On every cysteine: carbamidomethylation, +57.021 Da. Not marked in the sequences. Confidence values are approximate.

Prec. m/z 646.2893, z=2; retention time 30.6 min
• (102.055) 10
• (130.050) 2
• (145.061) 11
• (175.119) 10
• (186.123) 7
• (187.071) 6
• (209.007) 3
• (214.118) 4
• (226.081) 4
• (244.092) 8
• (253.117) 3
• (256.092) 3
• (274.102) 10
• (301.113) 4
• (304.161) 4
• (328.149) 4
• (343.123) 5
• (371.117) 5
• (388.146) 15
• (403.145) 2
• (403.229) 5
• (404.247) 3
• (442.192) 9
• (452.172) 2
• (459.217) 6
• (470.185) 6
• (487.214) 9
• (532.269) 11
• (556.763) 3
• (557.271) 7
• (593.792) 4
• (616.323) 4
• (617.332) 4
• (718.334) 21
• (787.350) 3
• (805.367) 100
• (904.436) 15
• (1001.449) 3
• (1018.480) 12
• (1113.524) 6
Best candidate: SGENVSADEVER 0.99
PTMs: none; Elemental formula: C50H82N16O24; Theoretical neutral mass: 1290.5688 Da; Precursor mass error: -3.7 ppm; Matched intensity: 83%; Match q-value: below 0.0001; Protein match: Acyl-CoA synthetase (RAM_43125, A0A9R0P6G3); Location: 400-411; Protein's organism: Amycolatopsis mediterranei; Neutral mass: 1290.564 Da
Peak assignments:
• (102.055) 10 "E immonium"
• (130.050) 2 "n/a"
• (145.061) 11 "b2"
• (175.119) 10 "y1"
• (186.123) 7 "int NV-CO"
• (187.071) 6 "int GE"
• (209.007) 3 "n/a"
• (214.118) 4 "int NV"
• (226.081) 4 "int EN-H2O"
• (244.092) 8 "int EN"
• (253.117) 3 "n/a"
• (256.092) 3 "b3-H2O"
• (274.102) 10 "b3"
• (301.113) 4 "int GEN"
• (304.161) 4 "y2"
• (328.149) 4 "n/a"
• (343.123) 5 "n/a"
• (371.117) 5 "b4-NH3"
• (388.146) 15 "b4"
• (403.145) 2 "int SADE"
• (403.229) 5 "y3"
• (404.247) 3 "n/a"
• (442.192) 9 "n/a"
• (452.172) 2 "n/a"
• (459.217) 6 "a5"
• (470.185) 6 "b5-NH3"
• (487.214) 9 "b5"
• (532.269) 11 "y4"
• (556.763) 3 "n/a"
• (557.271) 7 "n/a"
• (593.792) 4 "n/a"
• (616.323) 4 "n/a"
• (617.332) 4 "n/a"
• (718.334) 21 "y6"
• (787.350) 3 "y7-H2O"
• (805.367) 100 "y7"
• (904.436) 15 "y8"
• (1001.449) 3 "y9-NH3"
• (1018.480) 12 "y9"
• (1113.524) 6 "n/a"

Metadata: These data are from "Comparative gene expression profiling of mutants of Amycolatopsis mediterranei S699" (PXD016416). Material from Amycolatopsis mediterranei S699 was analysed. Experimental condition: material: cells. Peptides were produced with trypsin as the protease. The mass spectrometer was Q Exactive.